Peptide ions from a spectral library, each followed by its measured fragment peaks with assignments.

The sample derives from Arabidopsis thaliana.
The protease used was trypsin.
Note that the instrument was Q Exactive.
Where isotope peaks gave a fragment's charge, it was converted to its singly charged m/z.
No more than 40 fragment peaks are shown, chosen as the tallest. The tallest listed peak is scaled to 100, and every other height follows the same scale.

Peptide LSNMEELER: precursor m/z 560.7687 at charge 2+
120.080 13, 129.102 7, 147.112 5, 159.112 54, 173.128 12 <a2>, 175.118 10 <y1>
187.107 25, 201.122 13 <b2>, 215.138 5, 249.097 11, 315.164 7 <b3>, 362.180 6
389.238 5, 417.243 11 <y3>, 433.154 6, 490.285 6, 492.291 8, 528.227 7
546.240 6, 546.286 34 <y4>, 605.311 7, 648.378 7, 657.319 7 <y5-H2O>, 675.327 55 <y5>
688.399 6, 732.315 10, 734.354 18, 759.433 6, 806.368 43 <y6>, 821.384 82
879.380 6, 903.383 11 <y7-NH3>, 916.458 7, 920.409 72 <y7>, 934.470 100, 980.449 9
990.418 17 <y8-NH3>, 1007.442 69 <y8>, 1018.412 11, 1120.601 6
Assignment confidence: 0.99

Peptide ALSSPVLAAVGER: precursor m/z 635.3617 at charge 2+
120.080 5, 129.101 2, 133.085 2, 136.075 10, 143.117 3, 147.112 2
157.060 2, 157.132 21 <a2>, 169.132 7 <int(PV-CO)>, 175.118 4 <y1>, 185.091 3 <int(SP)>, 185.127 16 <b2>
197.127 9 <int(PV)>, 199.179 6, 213.085 3, 227.174 4, 254.147 8 <b3-H2O>, 265.116 4
272.158 4 <b3>, 288.201 4, 341.180 7 <b4-H2O>, 361.180 6 <y3>, 460.248 5 <y4>, 525.287 3
531.284 9 <y5>, 602.320 26 <y6>, 693.363 3, 715.404 37 <y7>, 792.429 2, 799.389 5
814.469 7 <y8>, 892.473 5, 903.449 3, 911.524 100 <y9>, 951.411 3, 998.557 11 <y10>
1042.475 8, 1049.571 4, 1085.588 39 <y11>, 1382.701 3
Assignment confidence: 0.99

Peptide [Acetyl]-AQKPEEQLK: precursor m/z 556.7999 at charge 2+
120.080 23, 122.080 13, 129.101 49 <y1-H2O>, 136.075 5, 147.111 11 <y1>, 175.118 7
197.077 5, 209.077 10, 226.153 5, 240.132 17, 242.112 5 <b2>, 244.163 46
249.121 21, 276.132 5, 277.116 13, 284.137 9, 285.128 5, 285.190 5
329.155 18, 341.154 14, 357.149 35, 436.244 5 <y7^2>, 484.200 6, 490.259 10
492.278 9, 517.294 11 <y4>, 561.293 28, 565.308 13, 633.279 10, 689.351 13
743.387 100 <y6>, 826.474 57, 836.420 50, 870.370 9, 871.484 14 <y7>, 877.394 7
954.571 13, 1093.493 13, 1112.501 14, 1112.578 48 <p>
Assignment confidence: 0.98